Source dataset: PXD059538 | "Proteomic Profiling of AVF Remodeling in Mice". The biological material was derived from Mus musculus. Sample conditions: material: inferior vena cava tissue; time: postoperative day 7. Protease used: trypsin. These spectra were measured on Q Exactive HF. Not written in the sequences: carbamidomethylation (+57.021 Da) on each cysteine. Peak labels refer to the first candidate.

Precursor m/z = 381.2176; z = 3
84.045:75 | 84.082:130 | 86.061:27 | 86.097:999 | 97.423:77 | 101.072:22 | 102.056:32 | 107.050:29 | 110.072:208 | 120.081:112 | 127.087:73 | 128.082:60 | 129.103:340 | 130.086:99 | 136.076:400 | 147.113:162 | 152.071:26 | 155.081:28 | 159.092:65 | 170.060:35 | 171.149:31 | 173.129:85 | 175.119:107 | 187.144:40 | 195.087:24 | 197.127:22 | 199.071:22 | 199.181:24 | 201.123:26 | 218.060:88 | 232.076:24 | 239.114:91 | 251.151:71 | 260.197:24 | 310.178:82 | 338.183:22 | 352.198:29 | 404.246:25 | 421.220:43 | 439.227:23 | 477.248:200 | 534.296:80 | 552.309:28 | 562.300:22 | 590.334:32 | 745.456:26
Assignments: K-NH3 immonium at 84.08 | L/I immonium at 86.10 | H immonium at 110.07 | y1-H2O at 129.10 | y1-NH3 at 130.09 | y1 at 147.11 | internal-SL-CO at 173.13 | internal-SL at 201.12 | internal-GC at 218.06 | internal-HT at 239.11 | b2 at 251.15 | y2 at 260.20 | b3 at 352.20 | b4-H2O at 421.22 | b4 at 439.23 | y4 at 477.25 | b5 at 552.31 | y5 at 590.33
Best match: IHTSLIGCIK
Est. probability: 0.99
Mods: only the fixed ones
Monoisotopic mass: 1140.6325 Da
Precursor mass error: -1.4 ppm
Share of listed intensity explained: 62%
Bond coverage: 7 of 9